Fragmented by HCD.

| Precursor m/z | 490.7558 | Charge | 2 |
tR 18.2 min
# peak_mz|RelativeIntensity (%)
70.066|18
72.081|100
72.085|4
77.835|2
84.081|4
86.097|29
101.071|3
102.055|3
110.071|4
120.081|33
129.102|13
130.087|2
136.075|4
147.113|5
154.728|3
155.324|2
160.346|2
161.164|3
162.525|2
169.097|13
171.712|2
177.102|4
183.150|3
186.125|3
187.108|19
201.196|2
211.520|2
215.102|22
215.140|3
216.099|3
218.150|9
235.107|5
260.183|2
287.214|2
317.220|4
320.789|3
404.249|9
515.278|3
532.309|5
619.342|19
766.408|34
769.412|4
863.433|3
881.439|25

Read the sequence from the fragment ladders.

Precursor m/z = 490.7558, charge = 2+, neutral mass = 979.497 Da.

y series (read from the C-terminus; start 19.018, water plus a proton):
y1 147.113: +128.095 = K
y2 218.150: +71.037 = A
y3 317.220: +99.070 = V
y4 404.249: +87.029 = S
y5 532.309: +128.060 = Q
y6 619.342: +87.033 = S
y7 766.408: +147.066 = F
y8 881.439: +115.031 = D
From the final y ion to the full peptide (MH+): 99.07 = V

With a calculated mass of 979.497 Da, VDFSQSVAK is the matched peptide.

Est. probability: 99%
Peak labels: 72.081 V immonium | 84.081 K-NH3 immonium | 101.071 Q immonium | 120.081 F immonium | 129.102 y1-H2O+ | 130.087 y1-NH3+ | 147.113 y1+ | 187.108 a2+ | 215.102 b2+ | 216.099 SQ internal | 218.150 y2+ | 235.107 FS internal | 317.220 y3+ | 404.249 y4+ | 515.278 y5-NH3+ | 532.309 y5+ | 619.342 y6+ | 766.408 y7+ | 863.433 y8-H2O+ | 881.439 y8+